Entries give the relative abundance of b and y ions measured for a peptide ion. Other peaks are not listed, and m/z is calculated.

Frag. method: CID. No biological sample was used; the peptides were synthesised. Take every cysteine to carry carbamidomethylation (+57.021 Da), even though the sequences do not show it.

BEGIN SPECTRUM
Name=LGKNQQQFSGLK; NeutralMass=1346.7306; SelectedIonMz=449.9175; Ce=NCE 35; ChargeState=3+
m/z (Th), Relative intensity, label
147.1128, 3, y1
159.1128, 1, y3(2+)
171.1128, 2, b2
207.1290, 3, b4(2+)
260.1969, 1, y2
271.1583, 3, b5(2+)
276.1630, 1, y5(2+)
299.2078, 1, b3
317.2183, 3, y3
335.1876, 7, b6(2+)
399.2169, 5, b7(2+)
404.2216, 17, y7(2+)
404.2504, 17, y4
413.2507, 4, b4
468.2509, 1, y8(2+)
472.7511, 1, b8(2+)
516.2671, 3, b9(2+)
525.2723, 4, y9(2+)
541.3093, 7, b5
551.3188, 27, y5
589.3198, 13, y10(2+)
601.3198, 4, b11(2+)
617.8306, 100, y11(2+)
669.3679, 3, b6
679.3774, 11, y6
797.4265, 1, b7
807.4359, 2, y7
935.4945, 1, y8
944.4948, 1, b8
1031.5269, 1, b9
1049.5375, 1, y9
1088.5483, 1, b10
END SPECTRUM

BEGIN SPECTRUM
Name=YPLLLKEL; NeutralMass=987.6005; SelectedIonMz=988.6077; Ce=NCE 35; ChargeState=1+
m/z (Th), Relative intensity, label
374.2074, 10, b3
389.2395, 11, y3
487.2915, 32, b4
502.3235, 14, y4
600.3755, 76, b5
615.4076, 18, y5
728.4705, 100, b6
728.4916, 100, y6
825.5444, 6, y7
857.5131, 96, b7
END SPECTRUM

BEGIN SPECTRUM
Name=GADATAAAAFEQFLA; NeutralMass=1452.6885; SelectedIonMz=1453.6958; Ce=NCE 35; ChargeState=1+
m/z (Th), Relative intensity, label
416.1776, 3, b5
478.2660, 3, y4
558.2518, 9, b7
629.2889, 20, b8
700.3260, 17, b9
825.4141, 13, y7
847.3945, 49, b10
896.4512, 11, y8
967.4883, 15, y9
976.4371, 45, b11
1038.5255, 16, y10
1104.4956, 58, b12
1139.5731, 4, y11
1210.6102, 7, y12
1251.5641, 100, b13
1325.6372, 6, y13
1364.6481, 55, b14
1396.6743, 9, y14
END SPECTRUM

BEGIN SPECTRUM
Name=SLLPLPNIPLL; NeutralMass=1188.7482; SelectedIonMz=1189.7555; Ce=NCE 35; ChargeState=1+
m/z (Th), Relative intensity, label
342.2387, 2, y3
455.3228, 1, y4
524.3442, 2, b5
569.3657, 1, y5
621.3970, 5, b6
666.4185, 44, y6
735.4399, 12, b7
779.5026, 1, y7
848.5240, 100, b8
876.5553, 64, y8
945.5768, 7, b9
989.6394, 15, y9
1058.6609, 42, b10
1102.7234, 1, y10
END SPECTRUM

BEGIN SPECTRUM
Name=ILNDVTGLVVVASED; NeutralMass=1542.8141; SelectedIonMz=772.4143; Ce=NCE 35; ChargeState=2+
m/z (Th), Relative intensity, label
227.1754, 1, b2
263.0874, 4, y2
341.2183, 3, b3
350.1194, 18, y3
421.1565, 32, y4
456.2453, 4, b4
520.2249, 46, y5
555.3137, 22, b5
619.2933, 100, y6
656.3614, 48, b6
713.3828, 9, b7
718.3618, 78, y7
826.4669, 59, b8
831.4458, 5, y8
888.4673, 27, y9
925.5353, 75, b9
989.5150, 36, y10
1024.6038, 54, b10
1088.5834, 3, y11
1123.6721, 47, b11
1194.7092, 26, b12
1203.6104, 2, y12
1281.7413, 7, b13
1317.6532, 1, y13
1410.7838, 1, b14
END SPECTRUM

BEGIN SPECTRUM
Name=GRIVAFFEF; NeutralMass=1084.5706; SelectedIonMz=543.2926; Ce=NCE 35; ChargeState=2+
m/z (Th), Relative intensity, label
166.0863, 22, y1
214.1299, 1, b2
249.1634, 3, b5(2+)
295.1288, 14, y2
322.6976, 1, b6(2+)
327.2139, 2, b3
396.2318, 11, b7(2+)
426.2823, 20, b4
442.1973, 49, y3
460.7531, 100, b8(2+)
497.3195, 25, b5
514.7818, 1, y8(2+)
589.2657, 15, y4
644.3879, 78, b6
660.3028, 11, y5
759.3712, 2, y6
791.4563, 54, b7
872.4553, 1, y7
920.4988, 91, b8
1028.5564, 1, y8
END SPECTRUM

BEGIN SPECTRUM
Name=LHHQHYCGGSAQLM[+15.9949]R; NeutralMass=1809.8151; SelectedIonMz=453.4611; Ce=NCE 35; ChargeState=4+
m/z (Th), Relative intensity, label
130.0746, 1, b3(3+)
161.5808, 1, y2(2+)
175.1190, 4, y1
218.1228, 8, y3(2+)
218.4471, 8, b5(3+)
251.1503, 4, b2
282.1521, 18, y4(2+)
317.6707, 4, y5(2+)
322.1544, 26, y2
326.1451, 1, b7(3+)
327.1670, 1, b5(2+)
361.1867, 2, y6(2+)
364.1594, 2, b9(3+)
388.2092, 1, b3
393.1700, 8, b10(3+)
416.8491, 25, b11(3+)
418.2082, 2, y8(2+)
432.5255, 6, y11(3+)
435.2384, 100, y3
459.5353, 5, b12(3+)
475.2117, 1, y12(3+)
488.7140, 1, b7(2+)
497.2299, 16, b13(3+)
498.2235, 2, y9(2+)
516.2678, 1, b4
517.2247, 2, b8(2+)
520.8980, 7, y13(3+)
545.7354, 7, b9(2+)
546.2418, 25, b14(3+)
563.2970, 25, y4
566.5843, 1, y14(3+)
589.2514, 47, b10(2+)
624.7700, 91, b11(2+)
634.3341, 9, y5
648.2846, 1, y11(2+)
653.3267, 1, b5
688.7993, 55, b12(2+)
721.3661, 1, y6
745.3413, 2, b13(2+)
835.4091, 1, y8
1248.5327, 1, b11
END SPECTRUM

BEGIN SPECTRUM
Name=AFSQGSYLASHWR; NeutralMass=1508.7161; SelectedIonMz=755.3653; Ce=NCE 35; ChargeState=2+
m/z (Th), Relative intensity, label
219.1128, 3, b2
306.1448, 4, b3
361.1983, 31, y2
385.2088, 1, y6(2+)
434.2034, 2, b4
491.2249, 3, b5
498.2572, 33, y3
510.2565, 5, y8(2+)
538.7672, 6, y9(2+)
575.2698, 3, b11(2+)
578.2569, 3, b6
585.2892, 80, y4
602.7965, 17, y10(2+)
646.3126, 100, y11(2+)
656.3263, 80, y5
668.3094, 3, b12(2+)
719.8467, 12, y12(2+)
741.3203, 7, b7
769.4104, 50, y6
854.4043, 9, b8
925.4414, 9, b9
932.4737, 43, y7
1012.4734, 3, b10
1019.5057, 30, y8
1076.5272, 68, y9
1149.5323, 19, b11
1204.5858, 9, y10
1291.6178, 13, y11
1335.6117, 14, b12
END SPECTRUM

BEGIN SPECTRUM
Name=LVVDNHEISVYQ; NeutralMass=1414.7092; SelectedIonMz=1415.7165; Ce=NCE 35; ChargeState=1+
m/z (Th), Relative intensity, label
409.2082, 1, y3
427.2551, 1, b4
496.2402, 2, y4
541.2980, 1, b5
609.3243, 4, y5
678.3569, 13, b6
738.3668, 1, y6
807.3995, 46, b7
875.4258, 8, y7
920.4836, 70, b8
989.4687, 42, y8
1007.5156, 25, b9
1104.4956, 5, y9
1106.5841, 60, b10
1203.5641, 6, y10
1269.6473, 100, b11
1302.6324, 1, y11
END SPECTRUM

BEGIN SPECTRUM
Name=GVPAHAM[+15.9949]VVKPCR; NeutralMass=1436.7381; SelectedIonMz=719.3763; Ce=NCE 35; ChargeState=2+
m/z (Th), Relative intensity, label
267.1452, 1, b6(2+)
325.1870, 1, b4
335.1496, 1, y2
432.2024, 26, y3
453.2384, 1, y7(2+)
462.2459, 4, b5
503.7787, 1, b10(2+)
533.2831, 6, b6
552.3051, 1, b11(2+)
557.2864, 9, y9(2+)
560.2973, 12, y4
592.8050, 2, y10(2+)
632.3205, 6, b12(2+)
641.3314, 100, y11(2+)
659.3657, 8, y5
680.3185, 7, b7
758.4341, 5, y6
779.3868, 5, b8
878.4553, 10, b9
905.4695, 6, y7
976.5067, 12, y8
1006.5502, 10, b10
1103.6030, 1, b11
1113.5656, 4, y9
1184.6027, 2, y10
1263.6337, 1, b12
1281.6555, 2, y11
END SPECTRUM

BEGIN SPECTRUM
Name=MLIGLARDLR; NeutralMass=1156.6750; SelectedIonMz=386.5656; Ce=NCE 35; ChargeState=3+
m/z (Th), Relative intensity, label
175.1190, 1, y1
202.1186, 1, y3(2+)
245.1318, 16, b2
280.1692, 1, y4(2+)
288.2030, 12, y2
315.6877, 1, y5(2+)
358.2159, 2, b3
372.2298, 1, y6(2+)
378.2335, 1, b7(2+)
400.7405, 15, y7(2+)
403.2299, 1, y3
415.2374, 1, b4
435.7469, 2, b8(2+)
457.2825, 100, y8(2+)
513.8246, 26, y9(2+)
528.3214, 1, b5
559.3311, 1, y4
599.3585, 1, b6
630.3682, 1, y5
755.4597, 1, b7
870.4866, 1, b8
913.5578, 1, y8
END SPECTRUM

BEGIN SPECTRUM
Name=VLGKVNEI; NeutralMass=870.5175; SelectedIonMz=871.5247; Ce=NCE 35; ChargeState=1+
m/z (Th), Relative intensity, label
270.1812, 1, b3
375.1874, 1, y3
398.2762, 19, b4
474.2558, 2, y4
497.3446, 52, b5
602.3508, 5, y5
611.3875, 24, b6
659.3723, 46, y6
740.4301, 100, b7
772.4564, 6, y7
END SPECTRUM

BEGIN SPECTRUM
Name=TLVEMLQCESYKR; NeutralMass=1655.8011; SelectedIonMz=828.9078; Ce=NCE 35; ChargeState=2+
m/z (Th), Relative intensity, label
303.2139, 6, y2
314.2074, 7, b3
443.2500, 12, b4
466.2773, 12, y3
485.7242, 2, y7(2+)
542.2662, 7, y8(2+)
553.3093, 33, y4
574.2905, 11, b5
607.7864, 33, y9(2+)
672.3077, 41, y10(2+)
682.3519, 23, y5
687.3746, 11, b6
721.8420, 100, y11(2+)
778.3840, 9, y12(2+)
815.4332, 5, b7
842.3825, 68, y6
970.4411, 93, y7
975.4638, 3, b8
1083.5251, 69, y8
1104.5063, 4, b9
1191.5385, 3, b10
1214.5657, 42, y9
1343.6083, 33, y10
1354.6018, 2, b11
1442.6766, 12, y11
1482.6967, 2, b12
1555.7607, 1, y12
END SPECTRUM